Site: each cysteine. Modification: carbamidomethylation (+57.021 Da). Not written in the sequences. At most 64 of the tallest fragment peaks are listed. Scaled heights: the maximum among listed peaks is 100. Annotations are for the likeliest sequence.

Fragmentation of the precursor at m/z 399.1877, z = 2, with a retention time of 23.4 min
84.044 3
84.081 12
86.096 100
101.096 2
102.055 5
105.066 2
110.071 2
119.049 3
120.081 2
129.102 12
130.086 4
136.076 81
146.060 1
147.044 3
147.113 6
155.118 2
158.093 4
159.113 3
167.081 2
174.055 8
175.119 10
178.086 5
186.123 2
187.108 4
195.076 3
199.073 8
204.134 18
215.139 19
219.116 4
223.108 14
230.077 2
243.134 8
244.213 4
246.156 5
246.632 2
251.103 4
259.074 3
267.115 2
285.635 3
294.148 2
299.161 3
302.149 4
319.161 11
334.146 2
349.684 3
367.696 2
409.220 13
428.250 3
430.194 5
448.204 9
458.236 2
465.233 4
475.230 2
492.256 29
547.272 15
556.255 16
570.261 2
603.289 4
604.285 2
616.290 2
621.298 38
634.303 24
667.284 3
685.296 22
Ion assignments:
ion	m/z
immonium E-H2O	84.04
immonium K-NH3	84.08
immonium E	102.06
y(1)-H2O	129.10
y(1)-NH3	130.09
immonium Y	136.08
y(1)	147.11
y(2)-H2O	186.12
y(2)-NH3	187.11
y(2)	204.13
a(2)	223.11
b(2)	251.10
y(3)	319.16
y(4)-H2O	430.19
y(4)	448.20
y(5)	547.27
y(6)-H2O	616.29
y(6)	634.30
Top candidate: YSVEDGK
Estimated confidence: secure
Lower-ranked matches: n/a
Modified residues: none | Molecular formula: C34H52N8O14 | Theoretical neutral mass: 796.3603 Da | Share of listed intensity explained: 39% | Protein match: Uncharacterized protein (EHI_107930, B1N4G5) | Residues: 128-134 | Species: Entamoeba histolytica | Observed mass: 796.361 Da | Stretches of unproven order: none

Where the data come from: Sample species: Entamoeba histolytica HM-1:IMSS. Sample details: strain: HM-1:IMSS; material: trophozoites; genotype: empty vector (pEhEx-HA mock); treatment: DSP crosslinking; medium: BIS medium; extract: anti-HA co-immunoprecipitation eluate. Protein cleavage by trypsin. The mass spectrometer used for acquisition was Orbitrap Fusion Lumos.